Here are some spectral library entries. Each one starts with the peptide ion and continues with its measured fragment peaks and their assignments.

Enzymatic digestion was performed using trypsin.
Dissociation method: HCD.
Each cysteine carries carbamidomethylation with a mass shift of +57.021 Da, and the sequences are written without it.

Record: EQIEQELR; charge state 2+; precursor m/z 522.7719
74.927	1
83.061	2
84.040	1
84.045	25 [Imm-E-H2O]
84.081	3
86.097	100 [Imm-L/I]
87.056	2
88.040	2
101.071	11 [Imm-Q]
102.056	14 [a1]
104.054	1
110.072	3
112.087	2 [Imm-R-NH3]
115.087	1
116.071	1
120.081	3
129.066	26
129.102	3
130.087	2
131.118	12
136.076	6
146.093	4
147.077	8
147.113	5
155.081	1
158.092	3 [y1-NH3]
159.092	3
175.119	16 [y1]
185.165	2
186.087	1
189.088	1
195.077	2
197.129	5
201.124	2
208.096	2
212.103	6
213.159	1
215.139	2 [int(IE-CO)]
223.072	4
225.124	4 [int(IE-H2O)]
229.119	1
230.114	2 [a2]
232.140	1
240.098	24 [b2-H2O]
241.080	3 [b2-NH3]
242.150	6 [int(QI)]
243.093	4
243.133	4 [int(IE)]
244.075	3
246.182	3
258.109	11 [b2]
258.144	2
262.140	1
271.086	3
271.177	2 [y2-NH3]
272.070	8
277.119	3
280.129	2
284.124	4
288.203	14 [y2]
289.098	2
299.172	1
307.163	2
308.158	11
325.186	3
329.160	2 [y5-NH3++]
333.177	2
346.183	3
353.182	6 [b3-H2O]
355.142	2
369.142	1 [int(EQE-H2O)]
370.155	2
371.140	3
372.167	3
387.151	1 [int(EQE)]
412.221	1
417.246	7 [y3]
430.230	27
449.243	1 [y7-H2O++]
456.223	3
456.724	3
482.218	3
493.252	7
513.232	8
528.284	4 [y4-NH3]
541.263	3
545.222	1
545.304	16 [y4]
558.285	2
639.306	2
656.324	17
674.347	28 [y5]
755.385	7
784.371	1
787.431	24 [y6]
801.392	7
898.461	1 [y7-NH3]
912.421	3
930.446	1
933.455	3
How sure: almost certain, 99%

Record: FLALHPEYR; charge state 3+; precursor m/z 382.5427
83.061	2
84.045	3 [Imm-E-H2O]
84.082	4
86.097	64 [Imm-L/I]
87.056	3
91.055	1
93.045	2
102.056	2 [Imm-E]
103.055	4
110.072	68 [Imm-H]
112.088	2 [Imm-R-NH3]
115.087	1
116.071	1
120.081	100 [Imm-F]
128.107	2
129.103	3
130.087	2
136.076	10 [Imm-Y]
138.066	3
143.118	1
147.113	3
156.077	1
157.134	7 [int(LA-CO)]
158.093	3 [y1-NH3]
166.061	5
173.129	19
175.119	13 [y1]
178.134	2
185.129	4 [int(LA)]
185.165	4
187.144	3
191.085	1
197.129	1
199.109	1 [int(PE-CO)]
201.124	2
207.113	5
213.160	1
215.139	1
223.156	3 [int(LH-CO)]
225.099	2
227.103	2 [int(PE)]
233.165	13 [a2]
234.124	3
235.120	1 [int(HP)]
251.150	7 [int(LH)]
261.159	2 [b2]
282.643	4 [y4++]
304.177	5
312.178	2
321.156	2 [y2-NH3]
322.188	7 [int(ALH)]
332.198	1 [b3]
334.677	3
338.183	14 [y2]
342.166	2 [y5-H2O++]
351.172	12 [y5++]
396.693	1
407.277	1
416.262	1
421.243	1
443.233	3 [y7++]
467.225	3 [y3]
472.210	4
481.241	1
490.246	2
490.750	2
499.775	2 [y8++]
531.286	2
547.252	2 [y4-NH3]
549.291	2
550.288	6
564.278	39 [y4]
642.315	4
663.372	3
668.348	2
701.338	6 [y5]
755.399	2
814.420	2 [y6]
842.432	4
How sure: almost certain, 99%